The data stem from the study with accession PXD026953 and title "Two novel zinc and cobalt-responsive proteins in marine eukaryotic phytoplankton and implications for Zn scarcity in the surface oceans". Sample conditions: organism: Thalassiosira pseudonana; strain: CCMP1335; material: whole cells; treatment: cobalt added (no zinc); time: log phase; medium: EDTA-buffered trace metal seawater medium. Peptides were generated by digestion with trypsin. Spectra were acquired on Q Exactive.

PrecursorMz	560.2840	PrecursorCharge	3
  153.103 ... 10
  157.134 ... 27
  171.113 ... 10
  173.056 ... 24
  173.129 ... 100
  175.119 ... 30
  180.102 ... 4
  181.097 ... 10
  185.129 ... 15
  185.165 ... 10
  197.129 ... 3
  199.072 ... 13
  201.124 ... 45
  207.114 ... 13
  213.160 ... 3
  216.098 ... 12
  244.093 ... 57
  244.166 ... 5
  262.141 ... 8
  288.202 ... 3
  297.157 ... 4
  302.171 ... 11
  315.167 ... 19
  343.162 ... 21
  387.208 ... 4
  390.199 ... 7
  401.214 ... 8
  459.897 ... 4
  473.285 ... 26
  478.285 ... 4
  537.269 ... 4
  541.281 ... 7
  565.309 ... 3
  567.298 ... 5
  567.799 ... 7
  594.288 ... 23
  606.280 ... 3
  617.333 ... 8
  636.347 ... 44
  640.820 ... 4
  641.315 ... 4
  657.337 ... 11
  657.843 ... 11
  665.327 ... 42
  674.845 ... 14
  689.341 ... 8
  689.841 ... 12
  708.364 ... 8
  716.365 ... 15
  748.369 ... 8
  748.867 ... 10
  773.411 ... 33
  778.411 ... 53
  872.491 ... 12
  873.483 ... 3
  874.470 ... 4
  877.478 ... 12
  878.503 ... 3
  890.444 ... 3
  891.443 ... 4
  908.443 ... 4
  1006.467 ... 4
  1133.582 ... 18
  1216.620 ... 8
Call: SITPM[+15.9949]GGFVHYGQIR
Reliability: very high, 99%
Lower-ranked matches: none
Modified residues: oxidation on M5
Formula: C75H115N21O21S
Calculated monoisotopic mass: 1677.8297 Da
Error: +0.3 ppm
Explained intensity: 38%
Source protein: RL3, ribosomal protein 3, 60S large ribosomal subunit (RL3, B5YMS4)
Peak assignments:
173.129 → a2
201.124 → b2
636.347 → y5
773.411 → y6
175.119 → y1
473.285 → y4
1133.582 → y10
689.841 → y12(2+) M+1
302.171 → b3
1216.620 → y11-CH4SO
689.341 → y12(2+)
567.298 → y10(2+)
459.897 → y12(3+)
640.820 → y11(2+)
387.208 → y6(2+)
288.202 → y2